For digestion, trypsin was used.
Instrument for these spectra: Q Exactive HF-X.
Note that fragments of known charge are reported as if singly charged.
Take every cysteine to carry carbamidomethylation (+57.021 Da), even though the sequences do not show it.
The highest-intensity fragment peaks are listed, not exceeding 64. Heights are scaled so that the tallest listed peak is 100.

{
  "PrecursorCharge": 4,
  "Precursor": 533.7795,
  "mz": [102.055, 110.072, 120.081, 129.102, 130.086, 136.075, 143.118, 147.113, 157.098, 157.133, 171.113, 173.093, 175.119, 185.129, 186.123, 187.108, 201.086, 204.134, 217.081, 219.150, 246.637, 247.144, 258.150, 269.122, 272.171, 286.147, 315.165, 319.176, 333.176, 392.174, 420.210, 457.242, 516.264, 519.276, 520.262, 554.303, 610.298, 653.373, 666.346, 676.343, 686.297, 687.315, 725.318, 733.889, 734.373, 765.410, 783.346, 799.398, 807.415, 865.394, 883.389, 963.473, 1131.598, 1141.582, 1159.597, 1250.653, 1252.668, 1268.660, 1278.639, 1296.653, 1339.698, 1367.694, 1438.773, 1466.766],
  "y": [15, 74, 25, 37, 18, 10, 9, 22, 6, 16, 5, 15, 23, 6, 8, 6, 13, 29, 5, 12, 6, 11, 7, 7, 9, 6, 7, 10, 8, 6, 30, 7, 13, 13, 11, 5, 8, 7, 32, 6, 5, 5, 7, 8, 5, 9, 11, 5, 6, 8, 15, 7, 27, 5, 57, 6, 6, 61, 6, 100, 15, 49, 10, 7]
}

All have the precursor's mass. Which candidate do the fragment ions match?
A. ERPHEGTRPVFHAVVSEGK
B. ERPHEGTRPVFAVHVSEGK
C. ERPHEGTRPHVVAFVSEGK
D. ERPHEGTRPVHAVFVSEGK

D, ERPHEGTRPVHAVFVSEGK. For the b and y ions, the match counts are 10 for A, 10 for B, 13 for C and 16 for D.

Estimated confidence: almost certain
Assignments: y1 (147.113), y2 (204.134), y3 (333.176), y4 (420.210), y5 (519.276), y6 (666.346), y7 (765.410), b2 (286.147), b4 (520.262), b8 (963.473), b10 (1159.597), b11 (1296.653), b12 (1367.694), b13 (1466.766), b13++ (733.889), b14++ (807.415), y1-H2O (129.102), y1-NH3 (130.086), y2-H2O (186.123), y2-NH3 (187.108), y3-H2O (315.165), b2-NH3 (269.122), b10-H2O (1141.582), b11-H2O (1278.639), a1 (102.055), a10 (1131.598), a11 (1268.660), a12 (1339.698), a13 (1438.773), int AV-CO (143.118), int AV (171.113), int SE (217.081), int VF-CO (219.150), int VF (247.144), immonium H (110.072), immonium F (120.081)